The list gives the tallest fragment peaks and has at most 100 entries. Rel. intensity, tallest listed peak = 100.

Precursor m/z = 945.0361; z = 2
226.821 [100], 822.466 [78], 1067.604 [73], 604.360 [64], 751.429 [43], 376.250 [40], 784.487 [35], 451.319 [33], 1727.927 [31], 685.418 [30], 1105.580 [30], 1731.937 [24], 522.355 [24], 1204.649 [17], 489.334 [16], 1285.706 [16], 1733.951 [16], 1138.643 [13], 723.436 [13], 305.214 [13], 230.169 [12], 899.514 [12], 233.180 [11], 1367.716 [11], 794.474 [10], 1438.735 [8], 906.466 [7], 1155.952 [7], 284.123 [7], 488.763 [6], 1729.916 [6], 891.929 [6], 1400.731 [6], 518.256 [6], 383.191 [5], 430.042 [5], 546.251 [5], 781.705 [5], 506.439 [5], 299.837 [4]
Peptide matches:
1) [+304.2071]-ALDFAPADVYAK[+304.2071]	0.99
PTMs: a TMTpro tag on the N-terminus and a TMTpro tag on K12; Molecular formula: C76[13C]14H139N15[15N]4O24; Error: -0.8 ppm; Matched intensity: 70%; Backbone bonds with an ion: 10 of 11
Peak labels: internal-PAD = 284.123; intact tag = 305.214; b1 = 376.250; internal-PADV = 383.191; y1 = 451.319; b2 = 489.334; y2 = 522.355; internal-PADVY = 546.251; b3 = 604.360; y3 = 685.418; a4 = 723.436; b4 = 751.429; y4 = 784.487; a5 = 794.474; b5 = 822.466; y5 = 899.514; y7 = 1067.604; b8 = 1105.580; y8 = 1138.643; b9 = 1204.649; y9 = 1285.706; b10 = 1367.716; y10 = 1400.731

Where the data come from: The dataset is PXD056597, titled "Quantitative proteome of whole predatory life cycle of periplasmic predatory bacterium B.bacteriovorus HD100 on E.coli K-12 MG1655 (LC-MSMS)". The sample was taken from Bdellovibrio bacteriovorus HD100. Experimental condition: strain: HD100 and K-12 MG1655; material: cell pellet; genotype: wild type; medium: Ca/HEPES buffer. Proteins were proteolysed with trypsin. The spectra were recorded on Orbitrap Fusion Lumos.